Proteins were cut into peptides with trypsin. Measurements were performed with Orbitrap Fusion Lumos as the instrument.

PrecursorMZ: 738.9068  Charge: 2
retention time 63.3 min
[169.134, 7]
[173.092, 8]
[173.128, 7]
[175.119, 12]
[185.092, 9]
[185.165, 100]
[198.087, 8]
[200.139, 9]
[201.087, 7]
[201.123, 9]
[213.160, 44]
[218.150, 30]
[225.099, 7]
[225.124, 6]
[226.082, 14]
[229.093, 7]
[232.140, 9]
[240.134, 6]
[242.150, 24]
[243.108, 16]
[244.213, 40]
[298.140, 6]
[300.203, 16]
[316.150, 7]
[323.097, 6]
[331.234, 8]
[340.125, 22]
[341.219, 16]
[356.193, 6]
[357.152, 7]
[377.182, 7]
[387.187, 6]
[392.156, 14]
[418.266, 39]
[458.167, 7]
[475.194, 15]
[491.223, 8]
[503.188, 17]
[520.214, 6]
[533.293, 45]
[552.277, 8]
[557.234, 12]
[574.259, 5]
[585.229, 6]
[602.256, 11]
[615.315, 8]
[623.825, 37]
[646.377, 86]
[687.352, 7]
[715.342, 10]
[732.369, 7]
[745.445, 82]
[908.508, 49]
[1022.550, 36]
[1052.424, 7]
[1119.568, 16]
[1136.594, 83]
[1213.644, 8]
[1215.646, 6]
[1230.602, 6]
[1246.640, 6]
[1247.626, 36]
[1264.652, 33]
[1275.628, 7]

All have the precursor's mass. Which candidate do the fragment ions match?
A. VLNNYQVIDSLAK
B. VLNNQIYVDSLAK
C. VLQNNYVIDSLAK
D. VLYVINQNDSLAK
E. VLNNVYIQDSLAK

Answer: C
Series b and y, matched ions: 9 for A, 7 for B, 13 for C, 6 for D and 6 for E.

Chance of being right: 0.99
Fragment matches: 185.17 = a2, 200.14 = y2-H2O, 201.12 = y2-NH3, 213.16 = b2, 218.15 = y2, 229.09 = internal NN, 242.15 = internal LQ, 243.11 = internal QN, 298.14 = internal IDS-H2O, 316.15 = internal IDS, 331.23 = y3, 341.22 = b3, 356.19 = internal LQN, 357.15 = internal QNN, 377.18 = internal NYV, 387.19 = internal DSLA, 392.16 = internal NNY, 418.27 = y4, 491.22 = internal NNYV, 520.21 = internal QNNY, 533.29 = y5, 552.28 = b5-NH3, 623.83 = y11-H2O 2+, 646.38 = y6, 715.34 = b6-NH3, 732.37 = b6, 745.45 = y7, 908.51 = y8, 1022.55 = y9, 1119.57 = y10-NH3, 1136.59 = y10, 1246.64 = y11-H2O, 1247.63 = y11-NH3, 1264.65 = y11